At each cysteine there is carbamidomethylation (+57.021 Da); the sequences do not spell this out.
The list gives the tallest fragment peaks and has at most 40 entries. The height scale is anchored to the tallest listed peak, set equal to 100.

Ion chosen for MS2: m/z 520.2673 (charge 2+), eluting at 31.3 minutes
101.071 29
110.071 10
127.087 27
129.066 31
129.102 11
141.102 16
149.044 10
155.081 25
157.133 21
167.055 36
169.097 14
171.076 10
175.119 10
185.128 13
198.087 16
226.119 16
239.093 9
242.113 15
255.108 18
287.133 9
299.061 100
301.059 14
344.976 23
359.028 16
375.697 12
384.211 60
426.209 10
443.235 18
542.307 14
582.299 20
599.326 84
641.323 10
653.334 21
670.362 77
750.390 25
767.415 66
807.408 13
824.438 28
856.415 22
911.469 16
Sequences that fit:
1. GASGPAGVRGPN: near certain, 99%
Calculated mass: 1038.5207 Da
Error: -0.6 ppm
Explained intensity: 68%
Protein's organism: Homo sapiens
Neutral mass: 1038.520 Da
What each peak is: {"y3": 287.133, "y4": 443.235, "y5": 542.307, "y6": 599.326, "y7": 670.362, "y8": 767.415, "y8(2+)": 384.211, "y9": 824.438, "y10": 911.469, "b2": 129.066, "y4-NH3": 426.209, "y6-NH3": 582.299, "y7-NH3": 653.334, "y8-NH3": 750.390, "y8-NH3(2+)": 375.697, "y9-NH3": 807.408, "b3-H2O": 198.087, "b4-H2O": 255.108, "a2": 101.071, "int. GP-CO": 127.087, "int. PA-CO": 141.102, "int. GP": 155.081, "int. PA": 169.097, "int. GPA": 226.119, "int. SGP": 242.113}

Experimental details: This sample is of Homo sapiens origin. Conditions of this sample: material: breast tumour tissue (FFPE) spiked with super-SILAC mix. Fragmentation | HCD.